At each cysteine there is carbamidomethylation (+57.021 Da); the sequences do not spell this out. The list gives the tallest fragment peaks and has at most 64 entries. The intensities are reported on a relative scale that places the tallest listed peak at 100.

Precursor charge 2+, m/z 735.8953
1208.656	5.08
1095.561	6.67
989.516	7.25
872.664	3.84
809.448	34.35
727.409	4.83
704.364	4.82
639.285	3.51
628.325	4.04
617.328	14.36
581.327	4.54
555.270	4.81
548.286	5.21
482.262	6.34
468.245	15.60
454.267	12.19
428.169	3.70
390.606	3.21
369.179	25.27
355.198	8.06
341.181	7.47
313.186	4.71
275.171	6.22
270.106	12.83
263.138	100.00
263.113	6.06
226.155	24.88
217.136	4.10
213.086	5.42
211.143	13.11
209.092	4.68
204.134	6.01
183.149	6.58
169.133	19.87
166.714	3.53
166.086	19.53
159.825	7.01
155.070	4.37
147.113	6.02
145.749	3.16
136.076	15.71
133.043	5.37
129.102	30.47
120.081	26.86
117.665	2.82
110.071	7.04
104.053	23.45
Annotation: 120.081 (immonium F); 166.086 (y1); 183.149 (a2); 211.143 (b2); 263.138 (y2); 270.106 (int(PDG)); 313.186 (int(SPK)); 355.198 (int(PKE)); 369.179 (int(PDGV)); 454.267 (a5); 468.245 (int(PDGVV)); 482.262 (b5); 581.327 (b6); 617.328 (y5); 704.364 (y6); 1208.656 (b12)
Candidates:
* IPDGVVSVSPKEPF | 99%
Modified residues: none; Chemical formula: C68H107N15O21; Matched intensity: 50%; Bond coverage: 7 of 13; Observed mass: 1469.776 Da; Termini: one end was not made by the enzyme; Order taken from the database: I1-P2, D3-V5, S7-V8, P10-E12

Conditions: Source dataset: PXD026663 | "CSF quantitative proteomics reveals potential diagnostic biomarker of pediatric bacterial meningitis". Sample species: Homo sapiens. The sample: material: cerebrospinal fluid. Digestion was done with trypsin. Data were collected on Q Exactive. Fragment m/z values are singly charged equivalents where a charge could be assigned, and as recorded otherwise.